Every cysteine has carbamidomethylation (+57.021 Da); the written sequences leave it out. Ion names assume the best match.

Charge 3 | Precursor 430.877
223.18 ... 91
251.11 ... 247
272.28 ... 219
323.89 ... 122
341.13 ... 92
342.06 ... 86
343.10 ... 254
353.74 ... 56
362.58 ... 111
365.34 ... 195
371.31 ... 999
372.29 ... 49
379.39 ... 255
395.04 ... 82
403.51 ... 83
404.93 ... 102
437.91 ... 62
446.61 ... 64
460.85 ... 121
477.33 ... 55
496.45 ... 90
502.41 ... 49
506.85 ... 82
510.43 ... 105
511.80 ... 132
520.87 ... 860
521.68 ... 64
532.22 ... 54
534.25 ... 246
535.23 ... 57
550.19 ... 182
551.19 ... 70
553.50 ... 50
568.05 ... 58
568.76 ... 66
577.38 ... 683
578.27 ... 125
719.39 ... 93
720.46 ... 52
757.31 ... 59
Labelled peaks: 272.28 y2, 371.31 y3, 534.25 y4, 719.39 y6, 477.33 y8++, 520.87 y9++, 577.38 y10++, 251.11 b2, 757.31 b7, 379.39 b7++, 460.85 b8++, 510.43 b9++, 223.18 a2, 372.29 y3 iso1, 535.23 y4 iso1, 720.46 y6 iso1
Call: HLSPDGQYVPR with a sodium ion in place of a proton (+21.982 Da) (unlocalised)
Chance of being right: 0.90
From protein: Anterior gradient protein 2 homolog (AGR2, O95994)
Location: 117-127
Species: Homo sapiens
Measured neutral mass: 1289.609 Da

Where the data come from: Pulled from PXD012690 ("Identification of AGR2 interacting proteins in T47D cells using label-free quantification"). The specimen is from Homo sapiens. Sample conditions: strain: T47D; material: cell lysate pull-down eluate; medium: DMEM high glucose with 10% fetal bovine serum. Enzyme: trypsin. Acquisition: CID on LTQ Orbitrap Velos. Low-resolution MS/MS; allow 0.5 m/z on fragment masses.